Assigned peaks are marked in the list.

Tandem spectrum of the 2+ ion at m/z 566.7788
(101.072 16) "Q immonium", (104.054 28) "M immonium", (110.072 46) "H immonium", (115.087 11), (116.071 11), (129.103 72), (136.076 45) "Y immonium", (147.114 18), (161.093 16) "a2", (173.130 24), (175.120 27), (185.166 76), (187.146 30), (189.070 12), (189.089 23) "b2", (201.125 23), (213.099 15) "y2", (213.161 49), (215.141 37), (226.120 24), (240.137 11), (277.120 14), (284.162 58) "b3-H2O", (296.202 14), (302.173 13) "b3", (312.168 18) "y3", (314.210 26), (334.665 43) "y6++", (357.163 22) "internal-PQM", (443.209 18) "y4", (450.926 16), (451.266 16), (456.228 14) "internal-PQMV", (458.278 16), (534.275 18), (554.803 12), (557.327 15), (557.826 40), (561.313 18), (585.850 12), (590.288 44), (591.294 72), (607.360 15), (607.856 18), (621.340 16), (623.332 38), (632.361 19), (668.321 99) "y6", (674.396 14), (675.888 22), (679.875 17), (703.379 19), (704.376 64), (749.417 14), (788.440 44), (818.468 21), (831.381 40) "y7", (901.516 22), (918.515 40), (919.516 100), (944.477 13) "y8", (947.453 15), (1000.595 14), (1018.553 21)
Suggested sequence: STIYPQMVGH
Posterior probability: 0.99
Could also be: nothing close
Formula: C50H77N13O15S
Monoisotopic mass: 1131.5383 Da
Error: +4.2 ppm
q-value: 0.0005
Measured neutral mass: 1131.543 Da
Order taken from the database: S1-T2, P5-Q6, G9-H10

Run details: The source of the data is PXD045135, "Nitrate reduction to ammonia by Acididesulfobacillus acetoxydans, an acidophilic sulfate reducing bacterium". The analysed material came from Acididesulfobacillus acetoxydans. Sample details: strain: DSM 29876; material: cells; medium: anoxic basal medium with glycerol and yeast extract; time: mid-exponential phase; treatment: nitrate as electron acceptor (20 mM nitrate). Digestion protease: trypsin. Instrument: Orbitrap Exploris 480 (fragmentation by HCD).